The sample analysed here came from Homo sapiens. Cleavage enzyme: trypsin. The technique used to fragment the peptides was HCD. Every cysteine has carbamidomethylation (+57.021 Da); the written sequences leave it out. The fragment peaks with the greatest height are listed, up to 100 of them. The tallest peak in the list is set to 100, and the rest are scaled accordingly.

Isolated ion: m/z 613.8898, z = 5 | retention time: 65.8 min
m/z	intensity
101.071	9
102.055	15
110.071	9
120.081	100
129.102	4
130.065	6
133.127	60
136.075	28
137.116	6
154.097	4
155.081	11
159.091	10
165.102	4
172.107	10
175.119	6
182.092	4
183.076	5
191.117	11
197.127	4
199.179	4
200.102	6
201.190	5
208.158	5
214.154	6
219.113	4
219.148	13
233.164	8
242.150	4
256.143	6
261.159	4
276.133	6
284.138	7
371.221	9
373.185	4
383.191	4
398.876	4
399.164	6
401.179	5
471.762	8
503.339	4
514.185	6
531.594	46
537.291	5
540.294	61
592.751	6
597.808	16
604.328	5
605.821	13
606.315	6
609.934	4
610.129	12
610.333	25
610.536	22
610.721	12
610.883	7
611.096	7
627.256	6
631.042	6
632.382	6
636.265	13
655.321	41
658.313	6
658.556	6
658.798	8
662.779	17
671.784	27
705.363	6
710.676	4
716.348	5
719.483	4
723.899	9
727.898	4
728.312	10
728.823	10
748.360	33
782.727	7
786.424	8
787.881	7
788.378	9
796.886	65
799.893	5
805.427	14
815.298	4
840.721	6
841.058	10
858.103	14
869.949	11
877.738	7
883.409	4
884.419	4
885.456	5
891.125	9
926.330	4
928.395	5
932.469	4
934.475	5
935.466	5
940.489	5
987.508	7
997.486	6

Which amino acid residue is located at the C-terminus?
Arginine, symbol R.

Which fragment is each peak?
  175.119 y1
  786.424 y6
  471.762 y7++
  540.294 y8++
  597.808 y9++
  398.876 y9+++
  655.321 y10++
  748.360 y11++
  796.886 y12++
  531.594 y12+++
  932.469 y15++
  710.676 y17+++
  840.721 y20+++
  883.409 y21+++
  200.102 b2
  787.881 y12-H2O++
  788.378 y12-NH3++
  182.092 b2-H2O
  183.076 b2-NH3
  401.179 b4-NH3
  592.751 b10-H2O++
  636.265 b11-H2O++
  671.784 b12-H2O++
  728.823 b13-NH3++
  101.071 a1
  172.107 a2
  191.117 int(AF-CO)
  219.113 int(AF)
  256.143 int(PW-CO)
  276.133 int(FQ)
  284.138 int(PW)
  399.164 int(PWD)
  102.055 Imm-E
  110.071 Imm-H
  120.081 Imm-F
  159.091 Imm-W
  841.058 y20+++ iso1

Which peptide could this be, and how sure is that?
QAAFQMQMHESALPWDDHRPQVTWR (confidence 0.99)

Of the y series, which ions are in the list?
y1, y6, y7, y8, y9, y10, y11, y12, y15, y17, y20 and y21.

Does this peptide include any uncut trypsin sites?
No missed sites.

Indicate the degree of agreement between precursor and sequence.
Against the calculated m/z of 613.8910, the error is -1.9 ppm.